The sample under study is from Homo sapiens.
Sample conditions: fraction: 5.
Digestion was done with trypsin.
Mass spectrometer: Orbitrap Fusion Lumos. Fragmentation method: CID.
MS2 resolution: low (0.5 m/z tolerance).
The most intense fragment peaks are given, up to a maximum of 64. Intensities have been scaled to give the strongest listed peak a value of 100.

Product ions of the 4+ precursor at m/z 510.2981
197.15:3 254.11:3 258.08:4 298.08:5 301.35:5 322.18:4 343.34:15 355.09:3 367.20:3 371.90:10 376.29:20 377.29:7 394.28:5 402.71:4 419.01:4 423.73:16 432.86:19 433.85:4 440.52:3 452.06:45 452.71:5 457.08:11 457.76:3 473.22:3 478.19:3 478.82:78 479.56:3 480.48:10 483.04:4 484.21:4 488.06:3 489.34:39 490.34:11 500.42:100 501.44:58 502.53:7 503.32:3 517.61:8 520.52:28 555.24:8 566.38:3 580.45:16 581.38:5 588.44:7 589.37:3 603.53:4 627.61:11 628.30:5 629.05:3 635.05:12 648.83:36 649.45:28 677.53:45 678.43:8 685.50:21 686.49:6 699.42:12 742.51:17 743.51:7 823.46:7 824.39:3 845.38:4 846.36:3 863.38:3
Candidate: (tmt)-EK(tmt)APDC(cam)HGPVLK(tmt)
Chance of being right: 99%
Chemical formula: C82[13C]12H155N20[15N]3O24S
Explained intensity: 54%
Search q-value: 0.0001
Protein: Leucine-rich repeat-containing protein 42 (LRRC42, Q9Y546)
Organism: Homo sapiens
Precursor neutral mass: 2037.163 Da
Order taken from the database: E1-D5
Fragment matches:
197.15 3 ?
254.11 3 ?
258.08 4 ?
298.08 5 ?
301.35 5 ?
322.18 4 ?
343.34 15 y4++
355.09 3 ?
367.20 3 ?
371.90 10 y5++
376.29 20 y1
377.29 7 y1 M+1
394.28 5 ?
402.71 4 ?
419.01 4 ?
423.73 16 ?
432.86 19 ?
433.85 4 ?
440.52 3 y6++
452.06 45 b8+++
452.71 5 ?
457.08 11 ?
457.76 3 ?
473.22 3 ?
478.19 3 ?
478.82 78 ?
479.56 3 ?
480.48 10 ?
483.04 4 ?
484.21 4 ?
488.06 3 ?
489.34 39 y2
490.34 11 y2 M+1
500.42 100 b5++
501.44 58 ?
502.53 7 ?
503.32 3 ?
517.61 8 b10+++
520.52 28 y7++
555.24 8 ?
566.38 3 ?
580.45 16 b6++
581.38 5 ?
588.44 7 y3
589.37 3 y3 M+1
603.53 4 ?
627.61 11 ?
628.30 5 ?
629.05 3 ?
635.05 12 ?
648.83 36 b7++
649.45 28 ?
677.53 45 b8++
678.43 8 ?
685.50 21 y4
686.49 6 y4 M+1
699.42 12 b2-NH3
742.51 17 y5
743.51 7 y5 M+1
823.46 7 ?
824.39 3 ?
845.38 4 ?
846.36 3 ?
863.38 3 ?